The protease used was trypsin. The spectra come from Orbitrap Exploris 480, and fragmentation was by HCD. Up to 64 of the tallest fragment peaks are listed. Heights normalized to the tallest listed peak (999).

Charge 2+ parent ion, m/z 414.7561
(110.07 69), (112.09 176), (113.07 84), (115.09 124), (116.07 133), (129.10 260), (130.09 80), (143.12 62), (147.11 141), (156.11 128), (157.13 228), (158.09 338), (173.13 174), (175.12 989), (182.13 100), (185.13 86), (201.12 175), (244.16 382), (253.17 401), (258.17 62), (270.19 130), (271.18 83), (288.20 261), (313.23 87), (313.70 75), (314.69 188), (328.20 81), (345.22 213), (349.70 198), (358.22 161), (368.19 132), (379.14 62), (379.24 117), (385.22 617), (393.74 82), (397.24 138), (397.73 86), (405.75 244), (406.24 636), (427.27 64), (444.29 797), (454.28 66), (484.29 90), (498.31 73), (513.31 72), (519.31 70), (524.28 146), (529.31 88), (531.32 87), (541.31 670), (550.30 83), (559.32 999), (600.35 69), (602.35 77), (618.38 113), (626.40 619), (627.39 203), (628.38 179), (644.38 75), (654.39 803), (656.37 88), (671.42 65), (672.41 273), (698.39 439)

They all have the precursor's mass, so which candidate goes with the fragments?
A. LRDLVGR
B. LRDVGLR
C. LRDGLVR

The peptide is LRDVGLR (B). The b and y ion matches total 7 for A, 11 for B and 7 for C.

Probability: 99%
Peak assignments: imm R-NH3 (112.09), y1-NH3+ (158.09), y1+ (175.12), b2-NH3+ (253.17), b2+ (270.19), y2-NH3+ (271.18), y2+ (288.20), y3-NH3+ (328.20), y3+ (345.22), y6-NH3++ (349.70), y6++ (358.22), b3-NH3+ (368.19), b3+ (385.22), precursor-H2O++ (405.75), precursor-NH3++ (406.24), y4-NH3+ (427.27), y4+ (444.29), b4+ (484.29), a5+ (513.31), b5-NH3+ (524.28), b5+ (541.31), y5+ (559.32), a6+ (626.40), b6+ (654.39), y6-NH3+ (698.39)